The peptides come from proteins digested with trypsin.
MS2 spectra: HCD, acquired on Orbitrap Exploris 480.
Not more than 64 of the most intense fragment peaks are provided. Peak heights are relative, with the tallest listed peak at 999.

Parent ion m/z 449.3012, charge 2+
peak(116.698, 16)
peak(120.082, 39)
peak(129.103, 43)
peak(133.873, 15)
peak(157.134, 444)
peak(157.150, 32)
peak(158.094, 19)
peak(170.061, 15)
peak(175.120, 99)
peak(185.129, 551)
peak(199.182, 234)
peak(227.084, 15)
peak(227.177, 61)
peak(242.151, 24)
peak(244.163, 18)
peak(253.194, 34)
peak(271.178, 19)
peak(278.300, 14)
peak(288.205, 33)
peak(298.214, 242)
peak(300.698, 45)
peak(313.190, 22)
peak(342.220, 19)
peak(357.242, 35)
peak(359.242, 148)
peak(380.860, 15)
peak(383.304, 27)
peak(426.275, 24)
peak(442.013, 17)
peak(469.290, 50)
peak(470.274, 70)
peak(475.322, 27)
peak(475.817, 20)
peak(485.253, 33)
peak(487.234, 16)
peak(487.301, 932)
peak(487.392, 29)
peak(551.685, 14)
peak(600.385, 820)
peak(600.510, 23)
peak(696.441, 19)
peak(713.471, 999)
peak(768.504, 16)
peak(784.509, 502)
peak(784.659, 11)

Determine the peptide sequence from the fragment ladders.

Since the precursor at m/z 449.3012 has charge 2+, its neutral mass is 896.588 Da.

y ladder from the C-terminus, baseline water + proton = 19.018:
y1 175.120: +156.102 = R
y2 288.205: +113.085 = L/I
y3 359.242: +71.037 = A
y4 487.301: +128.059 = Q
y5 600.385: +113.084 = L/I
y6 713.471: +113.086 = L/I
y7 784.509: +71.038 = A
Subtract the last y ion from the whole peptide (MH+): 113.09 = L/I

b series (read from the N-terminus; start 1.007, a proton):
b2 185.129: +184.122 = maybe A + L/I; order not shown
b3 298.214: +113.085 = L/I

Match = LALIQALR, mass (calc.) = 896.581 Da. The ladders do not distinguish L from I.

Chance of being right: 99%
Peaks accounted for:
713.471	y6
487.301	y4
600.385	y5
185.129	b2
784.509	y7
157.134	a2
298.214	b3
199.182	int LI-CO
359.242	y3
175.120	y1
470.274	y4-NH3
227.177	int LI
469.290	y4-H2O
300.698	y5++
357.242	y6++
288.205	y2
242.151	int IQ
426.275	int ALIQ
313.190	int IQA
696.441	y6-NH3
342.220	y3-NH3
271.178	y2-NH3
158.094	y1-NH3